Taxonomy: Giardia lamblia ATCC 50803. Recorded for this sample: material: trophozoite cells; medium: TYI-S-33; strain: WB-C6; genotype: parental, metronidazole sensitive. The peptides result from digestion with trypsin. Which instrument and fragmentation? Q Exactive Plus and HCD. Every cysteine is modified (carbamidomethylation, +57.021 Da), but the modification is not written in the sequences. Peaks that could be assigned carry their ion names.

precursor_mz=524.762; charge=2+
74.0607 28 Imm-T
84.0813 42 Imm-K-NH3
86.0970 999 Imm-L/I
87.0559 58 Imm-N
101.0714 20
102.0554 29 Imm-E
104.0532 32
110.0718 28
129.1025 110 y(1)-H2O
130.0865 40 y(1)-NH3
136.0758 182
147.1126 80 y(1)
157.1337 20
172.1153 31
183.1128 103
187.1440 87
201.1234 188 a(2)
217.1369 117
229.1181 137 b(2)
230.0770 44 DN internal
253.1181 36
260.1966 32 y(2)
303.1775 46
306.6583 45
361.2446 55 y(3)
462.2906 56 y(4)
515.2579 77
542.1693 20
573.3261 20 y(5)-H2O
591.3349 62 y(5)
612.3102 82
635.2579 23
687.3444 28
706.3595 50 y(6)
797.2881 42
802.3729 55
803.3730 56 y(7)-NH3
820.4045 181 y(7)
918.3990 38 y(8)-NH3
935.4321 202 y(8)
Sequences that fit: {"LDNDETTLK": 0.99}
Mods: none
Calculated mass: 1047.5084 Da
Matched intensity: 70%
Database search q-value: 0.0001
Species: Giardia intestinalis
Neutral mass: 1047.509 Da
Order not shown by the fragments: none